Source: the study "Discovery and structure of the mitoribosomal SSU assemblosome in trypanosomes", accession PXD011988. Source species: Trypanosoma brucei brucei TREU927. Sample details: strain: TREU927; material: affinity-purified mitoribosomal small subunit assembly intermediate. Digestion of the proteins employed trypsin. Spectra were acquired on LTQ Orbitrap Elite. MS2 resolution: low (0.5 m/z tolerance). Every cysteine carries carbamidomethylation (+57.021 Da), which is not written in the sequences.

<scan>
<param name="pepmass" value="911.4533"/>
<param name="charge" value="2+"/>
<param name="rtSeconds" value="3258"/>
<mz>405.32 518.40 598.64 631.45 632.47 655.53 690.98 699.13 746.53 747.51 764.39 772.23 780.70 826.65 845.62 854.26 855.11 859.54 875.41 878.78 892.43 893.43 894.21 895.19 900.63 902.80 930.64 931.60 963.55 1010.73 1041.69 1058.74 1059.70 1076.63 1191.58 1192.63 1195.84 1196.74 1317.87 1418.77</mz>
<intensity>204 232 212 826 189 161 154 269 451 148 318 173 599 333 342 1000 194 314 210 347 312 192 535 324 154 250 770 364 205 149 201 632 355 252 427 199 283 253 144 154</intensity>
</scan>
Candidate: DFYSNHQAIDLIVMR
Posterior probability: 99%
Could also be: nothing close
Chemical formula: C81H124N22O24S; Precursor mass error: +2.2 ppm; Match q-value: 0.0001; Source protein: Methyltransferase domain-containing protein (Tb10.70.5080, Q38BY6); Observed mass: 1820.892 Da; Order not fixed by the main ion series: V13-R15
What each peak is: 405.32: y3; 518.40: y4; 598.64: y10++; 631.45: y5; 632.47: y5 M+1; 655.53: y11++; 699.13: y12++; 746.53: y6; 747.51: y6 M+1; 764.39: b6; 780.70: y13++; 854.26: y14++; 859.54: y7; 875.41: b7-NH3; 892.43: b7; 893.43: b7 M+1; 902.80: parent-H2O++; 930.64: y8; 931.60: y8 M+1; 963.55: b8; 1041.69: y9-NH3; 1058.74: y9; 1059.70: y9 M+1; 1076.63: b9; 1191.58: b10; 1192.63: b10 M+1; 1195.84: y10; 1196.74: y10 M+1